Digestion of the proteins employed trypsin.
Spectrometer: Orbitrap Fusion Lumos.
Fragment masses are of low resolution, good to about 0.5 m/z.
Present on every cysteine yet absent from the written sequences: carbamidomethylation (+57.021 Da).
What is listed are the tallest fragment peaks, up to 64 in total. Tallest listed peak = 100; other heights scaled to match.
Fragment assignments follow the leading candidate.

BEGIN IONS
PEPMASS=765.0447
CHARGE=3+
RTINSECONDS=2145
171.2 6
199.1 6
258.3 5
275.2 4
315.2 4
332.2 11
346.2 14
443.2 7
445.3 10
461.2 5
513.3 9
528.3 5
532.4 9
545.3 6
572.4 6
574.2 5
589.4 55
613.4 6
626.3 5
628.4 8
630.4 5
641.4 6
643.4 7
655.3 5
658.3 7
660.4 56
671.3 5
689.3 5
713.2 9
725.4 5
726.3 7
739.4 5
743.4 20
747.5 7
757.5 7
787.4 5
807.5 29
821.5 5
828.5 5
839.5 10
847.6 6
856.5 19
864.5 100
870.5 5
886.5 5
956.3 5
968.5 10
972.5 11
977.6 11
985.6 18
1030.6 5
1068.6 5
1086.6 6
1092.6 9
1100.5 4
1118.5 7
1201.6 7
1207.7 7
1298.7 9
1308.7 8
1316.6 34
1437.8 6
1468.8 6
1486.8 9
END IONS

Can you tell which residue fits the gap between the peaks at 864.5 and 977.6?
A residue mass of 113.1, that of leucine or isoleucine (L/I), matches the observed gap of 113.1.

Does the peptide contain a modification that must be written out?
No.

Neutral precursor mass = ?
Take the m/z, subtract 1.00728, multiply what remains by 3, and you get 2292.112 Da.

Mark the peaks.
275.2 is y2 +QK; 346.2 is y3 +A; 445.3 is y4 +V; 532.4 is y5 +S; 589.4 is y6 +G; 660.4 is y7 +A; 807.5 is y8 +F; 864.5 is y9 +G; 977.6 is y10 +L; 1092.6 is y11 +D; 1207.7 is y12 +D; 1308.7 is y13 +T; 1437.8 is y14 +E; 199.1 is b2 +VV; 513.3 is b5 +SNL; 628.4 is b6 +D; 743.4 is b7 +D; 856.5 is b8 +I; 985.6 is b9 +E; 1086.6 is b10 +T; 1201.6 is b11 +D; 1316.6 is b12 +D; 1486.8 is b14 +LG; 572.4 is y6-NH3; 643.4 is y7-NH3; 847.6 is y9-NH3; 725.4 is b7-H2O; 839.5 is b8-NH3; 968.5 is b9-NH3; 1068.6 is b10-H2O; 1298.7 is b12-H2O; 1468.8 is b14-H2O; 171.2 is a2; 828.5 is a8

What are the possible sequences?
VVSNLDDIETDDLGFAGSVAQK
Assignment confidence: near certain

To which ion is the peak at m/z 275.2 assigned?
Assignment for m/z 275.2: y2, i.e. the last 2 residues (QK), charge 1+.

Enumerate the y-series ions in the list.
y2, y3, y4, y5, y6, y7, y8, y9, y10, y11, y12, y13 and y14.